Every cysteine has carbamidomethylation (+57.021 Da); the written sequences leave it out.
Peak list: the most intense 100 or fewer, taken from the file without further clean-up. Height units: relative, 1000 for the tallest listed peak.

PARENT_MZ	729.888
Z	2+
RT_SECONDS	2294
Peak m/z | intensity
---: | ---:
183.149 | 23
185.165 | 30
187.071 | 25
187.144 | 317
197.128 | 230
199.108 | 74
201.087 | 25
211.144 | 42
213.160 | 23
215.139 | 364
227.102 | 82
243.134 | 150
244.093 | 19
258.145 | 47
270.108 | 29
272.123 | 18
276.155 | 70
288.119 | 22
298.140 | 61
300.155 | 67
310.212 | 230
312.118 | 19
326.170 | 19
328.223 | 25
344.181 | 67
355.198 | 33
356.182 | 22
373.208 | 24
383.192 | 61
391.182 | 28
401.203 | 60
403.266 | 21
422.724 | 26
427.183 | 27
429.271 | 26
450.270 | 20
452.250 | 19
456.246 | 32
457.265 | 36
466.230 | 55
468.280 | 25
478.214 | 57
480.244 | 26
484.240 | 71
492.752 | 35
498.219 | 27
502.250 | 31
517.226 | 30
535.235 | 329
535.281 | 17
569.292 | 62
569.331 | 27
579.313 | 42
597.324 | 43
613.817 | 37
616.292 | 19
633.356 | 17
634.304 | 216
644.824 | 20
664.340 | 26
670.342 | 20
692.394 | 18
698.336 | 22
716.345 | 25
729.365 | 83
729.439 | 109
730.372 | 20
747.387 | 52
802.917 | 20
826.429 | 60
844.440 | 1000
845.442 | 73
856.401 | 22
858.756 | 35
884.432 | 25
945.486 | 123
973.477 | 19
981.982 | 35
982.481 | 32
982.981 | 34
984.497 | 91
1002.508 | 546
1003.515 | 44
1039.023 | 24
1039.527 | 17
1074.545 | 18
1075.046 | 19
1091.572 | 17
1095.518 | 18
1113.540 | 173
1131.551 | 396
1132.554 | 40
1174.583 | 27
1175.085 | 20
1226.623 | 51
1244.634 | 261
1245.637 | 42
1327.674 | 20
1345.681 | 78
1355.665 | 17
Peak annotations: 276.155 y2, 391.182 y3, 478.214 y4, 535.235 y5, 634.304 y6, 747.387 y7, 844.440 y8, 422.724 y8(2+), 945.486 y9, 1002.508 y10, 1131.551 y11, 1244.634 y12, 1345.681 y13, 215.139 b2, 328.223 b3, 457.265 b4, 258.145 y2-H2O, 517.226 y5-H2O, 616.292 y6-H2O, 826.429 y8-H2O, 984.497 y10-H2O, 492.752 y10-H2O(2+), 1113.540 y11-H2O, 1226.623 y12-H2O, 613.817 y12-H2O(2+), 1327.674 y13-H2O, 664.340 y13-H2O(2+), 197.128 b2-H2O, 310.212 b3-H2O, 597.324 b6-H2O, 187.144 a2, 429.271 a4, 183.149 int(PL-CO), 185.165 int(LV-CO), 187.071 int(EG), 199.108 int(TP), 211.144 int(PL), 213.160 int(LV), 243.134 int(LE), 270.108 int(EGT-H2O), 288.119 int(EGT), 300.155 int(LEG), 326.170 int(TLE-H2O), 344.181 int(TLE), 401.203 int(TLEG), 569.292 int(PLVGSD), 845.442 y8 isotope, 1003.515 y10 isotope, 1132.554 y11 isotope, 1245.637 y12 isotope
Shortlist:
  ITLEGTPLVGSDEK - 0.99
Mods: none
Calculated mass: 1457.7613 Da
Matched intensity: 79%
Bonds covered: 12 of 13
Protein's organism: Chaetomium thermophilum

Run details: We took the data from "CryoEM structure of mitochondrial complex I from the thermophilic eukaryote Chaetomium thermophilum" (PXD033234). The biological material was derived from Thermochaetoides thermophila. The sample: material: purified mitochondrial complex I. The digestion used trypsin. Acquisition: HCD on Orbitrap Fusion Lumos.